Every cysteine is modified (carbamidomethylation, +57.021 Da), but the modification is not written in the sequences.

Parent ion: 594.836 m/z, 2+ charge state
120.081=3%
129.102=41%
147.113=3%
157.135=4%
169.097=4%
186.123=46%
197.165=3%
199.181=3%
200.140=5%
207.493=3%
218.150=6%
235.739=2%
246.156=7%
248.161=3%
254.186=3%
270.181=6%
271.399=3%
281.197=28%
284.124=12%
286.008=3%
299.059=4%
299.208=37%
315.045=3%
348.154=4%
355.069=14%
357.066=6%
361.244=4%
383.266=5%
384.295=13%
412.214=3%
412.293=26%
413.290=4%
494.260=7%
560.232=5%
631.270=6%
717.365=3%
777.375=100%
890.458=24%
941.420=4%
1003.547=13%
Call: GKIIPADFEAK - 0.99
PTMs: none; Elemental formula: C55H89N13O16; Theoretical neutral mass: 1187.6550 Da; Explained intensity: 81%; Cleavages seen: 6 of 10; From protein: Glutamate decarboxylase 1 (GAD1, Q99259); Protein positions: 317-327; Protein's organism: Homo sapiens; Measured neutral mass: 1187.657 Da; Order taken from the database: G1-K2, P5-D7, F8-E9
Assigned peaks: 147.113 y1 | 218.150 y2 | 494.260 y4 | 777.375 y7 | 890.458 y8 | 1003.547 y9 | 186.123 b2 | 299.208 b3 | 412.293 b4 | 129.102 y1-H2O | 200.140 y2-H2O | 169.097 b2-NH3 | 281.197 b3-H2O | 384.295 a4 | 284.124 int PAD | 348.154 int FEA | 560.232 int PADFE | 631.270 int PADFEA | 120.081 immonium F

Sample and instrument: The sample originates from Homo sapiens. The protease used was trypsin. Fragment ions were generated by HCD.